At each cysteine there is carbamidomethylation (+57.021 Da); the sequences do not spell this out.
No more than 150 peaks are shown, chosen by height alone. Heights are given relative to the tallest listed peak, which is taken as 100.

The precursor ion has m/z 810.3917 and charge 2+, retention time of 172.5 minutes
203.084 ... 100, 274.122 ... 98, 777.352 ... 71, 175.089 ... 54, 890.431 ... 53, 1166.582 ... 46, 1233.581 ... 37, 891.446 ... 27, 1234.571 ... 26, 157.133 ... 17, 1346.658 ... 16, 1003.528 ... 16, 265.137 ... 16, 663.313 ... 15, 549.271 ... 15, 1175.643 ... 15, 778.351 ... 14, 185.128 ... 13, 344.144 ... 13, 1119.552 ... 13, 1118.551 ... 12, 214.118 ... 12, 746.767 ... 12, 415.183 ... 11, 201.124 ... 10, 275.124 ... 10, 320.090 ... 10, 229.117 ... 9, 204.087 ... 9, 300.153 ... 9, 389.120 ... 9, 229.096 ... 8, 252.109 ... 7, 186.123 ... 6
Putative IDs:
#1 AMALDDLINNCLEK (near certain)
Modified residues: only the fixed ones | Explained intensity: 76% | Cleavages seen: 9 of 13 | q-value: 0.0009 | Order not fixed by the main ion series: A1-M2, C11-K14
Explained peaks: y4+ at 549.271, y5+ +N at 663.313, y6+ +N at 777.352, y7+ +I at 890.431, y8+ +L at 1003.528, y9+ +D at 1118.551, y10+ +D at 1233.581, y11+ +L at 1346.658, b2+ +AM at 203.084, b3+ +A at 274.122, a2+ at 175.089, int(AL-CO) at 157.133, int(AL) at 185.128, int(LD-CO) at 201.124, int(LD) at 229.117, int(ALD) at 300.153, int(LDD) at 344.144, int(ALDD) at 415.183, b2+ 13C at 204.087, b3+ 13C at 275.124, y6+ 13C at 778.351, y9+ 13C at 1119.552

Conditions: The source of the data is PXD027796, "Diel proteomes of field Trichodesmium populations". Recorded for this sample: organism: Trichodesmium; material: colonies of mixed morphology; setting: open ocean surface, subtropical Atlantic; extract: SDS protein extract, tryptic digest. Protein digestion was performed with trypsin. Instrument of acquisition: Q Exactive HF.